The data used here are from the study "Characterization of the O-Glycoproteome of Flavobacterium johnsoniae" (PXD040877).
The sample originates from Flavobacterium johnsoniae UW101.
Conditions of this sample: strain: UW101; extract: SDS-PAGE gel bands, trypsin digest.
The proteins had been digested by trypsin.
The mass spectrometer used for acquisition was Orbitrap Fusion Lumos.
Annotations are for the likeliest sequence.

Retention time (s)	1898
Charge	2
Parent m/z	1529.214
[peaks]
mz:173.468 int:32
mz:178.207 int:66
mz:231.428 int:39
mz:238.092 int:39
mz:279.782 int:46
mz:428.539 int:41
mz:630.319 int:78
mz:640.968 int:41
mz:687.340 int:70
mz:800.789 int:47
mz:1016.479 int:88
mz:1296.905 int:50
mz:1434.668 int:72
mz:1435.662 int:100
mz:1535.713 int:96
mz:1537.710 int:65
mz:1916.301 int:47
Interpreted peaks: y6 630.319; y7 +G 687.340; y11 1016.479; y15 1434.668; y16 +T 1535.713; y15 M+1 1435.662
Proposed sequence: TSQVLPM[Oxidation]NASYNTVTGPTYGGNTGPGQNSK (prob. 0.60)
Neutral mass: 3056.413 Da